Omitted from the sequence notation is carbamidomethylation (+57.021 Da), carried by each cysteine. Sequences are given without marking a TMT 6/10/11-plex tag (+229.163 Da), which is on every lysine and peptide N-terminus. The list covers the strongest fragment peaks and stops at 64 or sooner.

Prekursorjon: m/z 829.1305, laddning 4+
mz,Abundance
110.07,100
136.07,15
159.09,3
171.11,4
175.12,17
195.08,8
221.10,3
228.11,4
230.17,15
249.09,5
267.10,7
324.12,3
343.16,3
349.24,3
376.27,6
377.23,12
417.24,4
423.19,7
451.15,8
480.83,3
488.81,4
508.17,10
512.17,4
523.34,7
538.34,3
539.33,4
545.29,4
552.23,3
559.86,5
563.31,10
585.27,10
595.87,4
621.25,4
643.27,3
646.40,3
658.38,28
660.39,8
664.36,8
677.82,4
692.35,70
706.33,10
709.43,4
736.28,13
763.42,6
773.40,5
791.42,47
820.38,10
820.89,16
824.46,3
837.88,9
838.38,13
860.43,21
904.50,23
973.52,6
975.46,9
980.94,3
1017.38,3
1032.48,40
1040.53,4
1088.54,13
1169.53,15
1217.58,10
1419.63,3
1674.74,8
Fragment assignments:
110.07: Imm-H
136.07: Imm-Y
159.09: Imm-W
171.11: internal IG
175.12: y1
195.08: internal HG
230.17: intact tag
249.09: internal EH-18
267.10: internal EH
324.12: internal EHG
349.24: a1
377.23: b1
417.24: y3
423.19: internal HGID
545.29: y4
563.31: b2
658.38: y5
664.36: a3
692.35: b3
763.42: a4
773.40: b4-18
791.42: b4
904.50: b5
Candidate: FWEVIGEEHGIDCAGSYCGTSALQLER, highly likely
Elemental formula: C141[13C]4H218N37[15N]O47S2
Precursor error: -13.7 ppm
Explained intensity: 56%
From protein: Tubulin beta-1 chain (Tubb1, A2AQ07)
Location: 20-46
Taxon: Mus musculus
Neutral mass: 3312.493 Da
Stretches of unproven order: G6-A22, L25-E26

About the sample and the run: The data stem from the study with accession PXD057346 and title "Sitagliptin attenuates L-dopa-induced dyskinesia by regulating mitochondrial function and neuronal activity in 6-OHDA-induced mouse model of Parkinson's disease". The sample material stems from Mus musculus. Conditions of this sample: run type: fraction series; material: striatum; mixed conditions: vehicle + L-dopa and sitagliptin + L-dopa; fraction: fraction 07. Digestion protease: trypsin. Instrument: Orbitrap Exploris 240 (fragmentation by HCD).